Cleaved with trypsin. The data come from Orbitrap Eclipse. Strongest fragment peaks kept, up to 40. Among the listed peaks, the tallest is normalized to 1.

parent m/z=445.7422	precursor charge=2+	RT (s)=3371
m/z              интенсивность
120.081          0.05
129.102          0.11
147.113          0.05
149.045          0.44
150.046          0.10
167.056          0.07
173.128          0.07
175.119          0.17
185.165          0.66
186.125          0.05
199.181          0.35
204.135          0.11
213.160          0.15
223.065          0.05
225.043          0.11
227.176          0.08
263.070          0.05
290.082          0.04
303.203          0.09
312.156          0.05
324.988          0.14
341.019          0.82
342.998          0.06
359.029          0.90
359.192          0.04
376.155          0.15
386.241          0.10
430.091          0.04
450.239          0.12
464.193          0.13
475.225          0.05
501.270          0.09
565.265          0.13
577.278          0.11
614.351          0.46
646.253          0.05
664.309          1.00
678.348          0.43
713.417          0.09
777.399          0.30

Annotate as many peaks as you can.
175.119: y1+
464.193: y3+
577.278: y4+
664.309: y5+
777.399: y6+
227.176: b2+
199.181: a2+

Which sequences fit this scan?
{"LLSIC[Carbamidomethyl]ER": "very strong"}
Likely co-fragmented peptide: LVLDM[Oxidation]VGK (2+, m/z 445.76): y1+ 147.113, y2+ 204.135, b2+ 213.160, y3+ 303.203, y4+ 450.239, y5+ 565.265, y6+ 678.348